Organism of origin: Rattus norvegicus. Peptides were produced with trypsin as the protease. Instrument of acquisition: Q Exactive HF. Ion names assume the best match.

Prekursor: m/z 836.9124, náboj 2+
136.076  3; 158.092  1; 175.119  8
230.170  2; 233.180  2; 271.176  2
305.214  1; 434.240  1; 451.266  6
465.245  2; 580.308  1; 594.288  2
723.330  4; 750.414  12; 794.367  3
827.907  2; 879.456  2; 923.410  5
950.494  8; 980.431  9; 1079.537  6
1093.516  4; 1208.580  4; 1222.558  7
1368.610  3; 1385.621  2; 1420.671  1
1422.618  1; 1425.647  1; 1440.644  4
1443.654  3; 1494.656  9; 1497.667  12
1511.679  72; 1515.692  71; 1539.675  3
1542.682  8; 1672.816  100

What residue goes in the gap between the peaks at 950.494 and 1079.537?
With a residue mass of 129.043, glutamate (E) matches the gap of 129.043.

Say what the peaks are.
136.076 immonium Y, 158.092 y1-NH3, 175.119 y1, 271.176 y2-NH3, 305.214 intact tag, 434.240 y3-NH3, 451.266 y3, 465.245 b1, 580.308 y4, 594.288 b2, 723.330 b3, 750.414 y6, 794.367 b4, 827.907 p-H2O^2+, 879.456 y7, 923.410 b5, 950.494 y8, 980.431 b6, 1079.537 y9, 1093.516 b7, 1208.580 y10, 1222.558 b8, 1385.621 b9, 1672.816 p

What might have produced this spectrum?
{"[TMTpro]-C[Carbamidomethyl]EEAEGIEYLR": "99%"}

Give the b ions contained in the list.
b1, b2, b3, b4, b5, b6, b7, b8 and b9.

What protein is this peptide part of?
RAP1 GTPase activating protein 2 (Rap1gap2, A0A8I6AMZ1), residues 262 to 272.